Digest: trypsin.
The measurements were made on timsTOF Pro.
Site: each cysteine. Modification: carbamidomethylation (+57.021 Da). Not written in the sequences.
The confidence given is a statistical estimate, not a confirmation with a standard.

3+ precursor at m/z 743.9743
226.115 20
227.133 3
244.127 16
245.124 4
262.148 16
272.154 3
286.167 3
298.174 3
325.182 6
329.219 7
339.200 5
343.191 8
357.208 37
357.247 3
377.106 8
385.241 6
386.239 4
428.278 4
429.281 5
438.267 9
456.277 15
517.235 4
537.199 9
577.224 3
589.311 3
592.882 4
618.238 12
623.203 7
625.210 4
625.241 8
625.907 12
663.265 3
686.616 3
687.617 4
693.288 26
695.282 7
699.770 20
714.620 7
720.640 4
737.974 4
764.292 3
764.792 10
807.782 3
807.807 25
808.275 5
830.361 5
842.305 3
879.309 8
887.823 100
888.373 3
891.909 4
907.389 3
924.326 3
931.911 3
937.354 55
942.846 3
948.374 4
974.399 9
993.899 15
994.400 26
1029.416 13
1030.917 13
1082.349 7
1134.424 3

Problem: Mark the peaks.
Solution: 887.823 y15²⁺, 937.354 y16²⁺, 357.208 b4, 693.288 y6, 994.400 y17²⁺ isotope, 807.807 y14²⁺, 699.770 y12²⁺, 226.115 b3-H2O, 262.148 y2, 244.127 b3, 456.277 b5, 993.899 y17²⁺, 1029.416 y18²⁺, 618.238 y11²⁺, 537.199 y4, 438.267 b5-H2O, 974.399 y9, 879.309 y15-NH3²⁺, 377.106 CSE internal, 385.241 TALV internal, 339.200 b4-H2O, 737.974 parent-H2O³⁺, 428.278 a5, 245.124 y2-NH3, 764.292 y13²⁺, 1134.424 y10, 686.616 y18³⁺

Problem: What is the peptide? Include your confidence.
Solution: ATALVCSEYTCSGHGVCDSR
Posterior probability: 99%